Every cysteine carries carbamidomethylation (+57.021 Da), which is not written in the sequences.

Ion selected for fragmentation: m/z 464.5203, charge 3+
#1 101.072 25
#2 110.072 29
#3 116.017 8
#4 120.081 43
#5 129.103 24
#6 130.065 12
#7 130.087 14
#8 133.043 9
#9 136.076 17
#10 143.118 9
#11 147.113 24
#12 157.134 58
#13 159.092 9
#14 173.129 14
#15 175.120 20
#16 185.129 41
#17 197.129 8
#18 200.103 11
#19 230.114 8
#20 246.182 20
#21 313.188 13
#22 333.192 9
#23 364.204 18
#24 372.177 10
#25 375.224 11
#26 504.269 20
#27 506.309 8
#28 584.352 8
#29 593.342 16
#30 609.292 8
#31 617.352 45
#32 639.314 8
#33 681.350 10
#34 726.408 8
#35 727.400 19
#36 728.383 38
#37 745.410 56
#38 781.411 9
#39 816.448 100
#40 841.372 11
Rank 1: M(ox)WGCCPNHWK (90%)
Mods: oxidation on M1
Molecular formula: C60H82N18O15S3
Calculated mass: 1390.5369 Da
Error: +1.5 ppm
Share of listed intensity explained: 17%
Observed mass: 1390.539 Da
Order not fixed by the main ion series: M1-C4, P6-H8
Identified fragments:
ion	m/z
imm. H	110.072
y1	147.113
y1-H2O	129.103
y1-NH3	130.087
y6	841.372
y5	681.350
imm. W	159.092
y2	333.192
imm. C(cam)	133.043
Likely interfering peptide: IAQLEEVK/2 at m/z 465.27, with b2 185.129, y2 246.182, b3 313.188, y3 375.224, y4 504.269, y5 617.352, y6 745.410, y7 816.448

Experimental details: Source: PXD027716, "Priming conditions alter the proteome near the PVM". The sample derives from Mus musculus. Proteins were subjected to digestion with trypsin. Measured on Q Exactive HF (HCD).